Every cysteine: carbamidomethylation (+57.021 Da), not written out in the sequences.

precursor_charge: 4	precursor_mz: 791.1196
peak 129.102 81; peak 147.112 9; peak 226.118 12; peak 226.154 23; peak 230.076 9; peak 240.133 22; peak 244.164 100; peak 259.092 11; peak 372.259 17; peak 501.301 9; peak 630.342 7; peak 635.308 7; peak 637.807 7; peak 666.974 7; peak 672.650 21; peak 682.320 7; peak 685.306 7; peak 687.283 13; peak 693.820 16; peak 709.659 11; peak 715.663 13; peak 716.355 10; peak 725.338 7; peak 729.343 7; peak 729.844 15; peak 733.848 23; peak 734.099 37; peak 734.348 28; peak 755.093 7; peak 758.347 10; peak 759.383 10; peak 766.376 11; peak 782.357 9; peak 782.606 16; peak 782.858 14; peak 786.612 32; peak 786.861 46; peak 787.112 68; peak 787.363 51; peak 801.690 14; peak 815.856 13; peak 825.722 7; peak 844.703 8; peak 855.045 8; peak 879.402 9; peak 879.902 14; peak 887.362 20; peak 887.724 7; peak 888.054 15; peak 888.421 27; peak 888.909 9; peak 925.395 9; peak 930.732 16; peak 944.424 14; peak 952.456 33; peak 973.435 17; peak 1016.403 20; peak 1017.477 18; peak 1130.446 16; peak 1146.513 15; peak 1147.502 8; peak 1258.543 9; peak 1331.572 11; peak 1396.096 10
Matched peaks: 147.11 [y1 +K], 244.16 [y2 +P], 372.26 [y3 +K], 501.30 [y4 +E], 630.34 [y5 +E], 759.38 [y6 +E], 888.42 [y7 +E], 1017.48 [y8 +E], 1146.51 [y9 +E], 637.81 [y10^2+ +K], 766.38 [y12^2+ +KE], 952.46 [y15^2+ +KED], 635.31 [y15^3+], 825.72 [y20^3+], 733.85 [y23^4+ +WRD], 230.08 [b2 +ND], 687.28 [b5 +WRD], 887.36 [b7 +AE], 1016.40 [b8 +E], 1130.45 [b9 +N], 1258.54 [b10 +K], 693.82 [b11^2+ +K], 758.35 [b12^2+ +E], 815.86 [b13^2+ +D], 879.90 [b14^2+ +K], 944.42 [b15^2+ +E], 672.65 [b16^3+ +K], 715.66 [b17^3+ +E], 801.69 [b19^3+ +EE], 844.70 [b20^3+ +E], 887.72 [b21^3+ +E], 930.73 [b22^3+ +E], 973.44 [b23^3+ +K], 129.10 [y1-H2O], 226.15 [y2-H2O], 879.40 [y14-H2O^2+], 685.31 [b11-NH3^2+], 786.61 [prec-H2O^4+], 786.86 [prec-NH3^4+], 259.09 [int. EE], 734.10 [y23^4+ isotope], 734.35 [y23^4+ 2nd isotope], 787.11 [prec-NH3^4+ isotope], 787.36 [prec-NH3^4+ 2nd isotope], 888.05 [b21^3+ isotope]
Sequence: NDWRDAEENKKEDKEKEEEEEEKPK
P(correct): 99%
Elemental formula: C131H205N37O54; Monoisotopic mass: 3160.4433 Da; Precursor mass error: +1.9 ppm; Protein: Caldesmon (CALD1, Q05682); Order not fixed by the main ion series: N1-D2, W3-D5, A6-E7

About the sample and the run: Sample from Homo sapiens. Sample conditions: clinical group: histologically normal; time: fetal; material: testis; extract: basic reversed-phase peptide fractionation; method: basic reversed-phase fractionation, LTQ Orbitrap Elite; fraction: 14. Cleaved with trypsin. Spectra were acquired by HCD fragmentation.